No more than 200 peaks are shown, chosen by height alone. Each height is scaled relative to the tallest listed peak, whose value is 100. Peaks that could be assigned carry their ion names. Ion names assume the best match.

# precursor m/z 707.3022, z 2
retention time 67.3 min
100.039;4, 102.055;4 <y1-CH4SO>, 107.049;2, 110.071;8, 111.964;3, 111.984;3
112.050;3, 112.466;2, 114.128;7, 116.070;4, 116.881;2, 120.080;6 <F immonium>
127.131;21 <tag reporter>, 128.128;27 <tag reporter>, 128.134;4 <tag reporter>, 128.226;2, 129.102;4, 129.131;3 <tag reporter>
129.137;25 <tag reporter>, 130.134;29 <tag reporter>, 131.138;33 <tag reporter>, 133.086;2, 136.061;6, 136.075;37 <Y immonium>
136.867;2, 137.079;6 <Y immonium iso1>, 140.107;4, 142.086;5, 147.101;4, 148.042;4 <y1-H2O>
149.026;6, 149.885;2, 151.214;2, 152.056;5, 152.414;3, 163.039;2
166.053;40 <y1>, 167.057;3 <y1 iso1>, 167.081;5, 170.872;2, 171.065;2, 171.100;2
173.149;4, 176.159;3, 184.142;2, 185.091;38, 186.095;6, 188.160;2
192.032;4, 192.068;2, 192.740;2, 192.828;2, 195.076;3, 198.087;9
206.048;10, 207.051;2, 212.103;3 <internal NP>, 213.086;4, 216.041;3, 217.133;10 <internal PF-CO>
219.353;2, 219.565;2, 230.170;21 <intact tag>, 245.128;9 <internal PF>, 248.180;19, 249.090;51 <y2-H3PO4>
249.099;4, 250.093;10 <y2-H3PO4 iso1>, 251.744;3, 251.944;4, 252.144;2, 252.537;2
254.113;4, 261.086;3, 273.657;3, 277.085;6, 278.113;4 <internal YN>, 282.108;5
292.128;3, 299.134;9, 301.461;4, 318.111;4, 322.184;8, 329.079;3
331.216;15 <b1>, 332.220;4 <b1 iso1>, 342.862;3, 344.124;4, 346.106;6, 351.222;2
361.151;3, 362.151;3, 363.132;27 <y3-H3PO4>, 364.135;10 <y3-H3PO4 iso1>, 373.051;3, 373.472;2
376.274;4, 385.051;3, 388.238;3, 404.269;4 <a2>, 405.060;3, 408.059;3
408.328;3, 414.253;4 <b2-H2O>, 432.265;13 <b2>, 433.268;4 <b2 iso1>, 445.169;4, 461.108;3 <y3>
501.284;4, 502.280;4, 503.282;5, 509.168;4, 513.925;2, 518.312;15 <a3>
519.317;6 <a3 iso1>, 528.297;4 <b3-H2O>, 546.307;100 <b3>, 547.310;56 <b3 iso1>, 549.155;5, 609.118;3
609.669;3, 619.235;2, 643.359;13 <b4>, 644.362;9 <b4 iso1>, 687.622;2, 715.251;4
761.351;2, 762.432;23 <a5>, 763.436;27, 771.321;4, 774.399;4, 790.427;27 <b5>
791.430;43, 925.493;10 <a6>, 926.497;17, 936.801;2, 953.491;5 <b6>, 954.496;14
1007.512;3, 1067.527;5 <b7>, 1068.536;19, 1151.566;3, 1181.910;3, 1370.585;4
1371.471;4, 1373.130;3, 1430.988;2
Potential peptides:
- [TMT6plex]-TTNPFYNT[Phospho]M[Oxidation] (secure, 99%)
Mods: a TMT 6/10/11-plex tag on the N-terminus, phosphorylation on T8 and oxidation on M9; Calculated mass: 1412.5886 Da; Matched intensity: 57%; Cleavages seen: 8 of 8; Source protein: Protein phosphatase Slingshot homolog 2 (SSH2, Q76I76); Residues: 1415-1423; Species: Homo sapiens

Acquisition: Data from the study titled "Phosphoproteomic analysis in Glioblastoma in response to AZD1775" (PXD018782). Origin (species): Homo sapiens. Sample conditions: strain: patient-derived xenograft line GBM12; material: glioblastoma xenograft tumour tissue; health: glioblastoma; method: TMT5plex labelling. Proteolytic enzyme: trypsin. Peptides were fragmented with HCD.